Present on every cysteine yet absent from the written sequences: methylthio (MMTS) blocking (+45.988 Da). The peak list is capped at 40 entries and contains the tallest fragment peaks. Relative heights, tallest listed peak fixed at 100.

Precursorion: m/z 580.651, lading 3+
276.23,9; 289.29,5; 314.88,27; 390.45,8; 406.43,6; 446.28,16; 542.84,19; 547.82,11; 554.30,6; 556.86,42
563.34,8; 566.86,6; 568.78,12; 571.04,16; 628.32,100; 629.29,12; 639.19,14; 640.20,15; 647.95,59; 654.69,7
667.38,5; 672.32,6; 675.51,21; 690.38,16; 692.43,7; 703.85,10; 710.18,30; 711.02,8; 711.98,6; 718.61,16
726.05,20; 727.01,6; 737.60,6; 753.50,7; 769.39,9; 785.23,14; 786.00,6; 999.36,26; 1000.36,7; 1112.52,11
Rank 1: GIFQPLLDDIPTWPK 99%
Elemental formula: C84H126N18O22 | Share of listed intensity explained: 56% | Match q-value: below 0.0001 | From protein: Myofilin (BEMITA_LOCUS5618, A0A9P0AAH1) | Residues: 51-65 | Measured neutral mass: 1738.931 Da
Peaks accounted for:
276.23,9 = unassigned; 289.29,5 = unassigned; 314.88,27 = y5++; 390.45,8 = unassigned; 406.43,6 = unassigned; 446.28,16 = b4; 542.84,19 = y9++; 547.82,11 = b10-H2O++; 554.30,6 = unassigned; 556.86,42 = b10++
563.34,8 = unassigned; 566.86,6 = unassigned; 568.78,12 = unassigned; 571.04,16 = unassigned; 628.32,100 = y5; 629.29,12 = y5 iso1; 639.19,14 = unassigned; 640.20,15 = unassigned; 647.95,59 = y11++; 654.69,7 = unassigned
667.38,5 = unassigned; 672.32,6 = unassigned; 675.51,21 = unassigned; 690.38,16 = unassigned; 692.43,7 = unassigned; 703.85,10 = unassigned; 710.18,30 = unassigned; 711.02,8 = unassigned; 711.98,6 = unassigned; 718.61,16 = unassigned
726.05,20 = unassigned; 727.01,6 = unassigned; 737.60,6 = unassigned; 753.50,7 = unassigned; 769.39,9 = b7; 785.23,14 = y13++; 786.00,6 = unassigned; 999.36,26 = b9; 1000.36,7 = b9 iso1; 1112.52,11 = b10

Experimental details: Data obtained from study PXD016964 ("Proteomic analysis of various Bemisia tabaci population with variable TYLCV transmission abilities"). Sample: Bemisia tabaci. Sample details: material: whole adult insects; medium: cotton seedlings. For digestion, trypsin was used. The data come from LTQ Orbitrap Velos. MS2 resolution: low (0.5 m/z tolerance).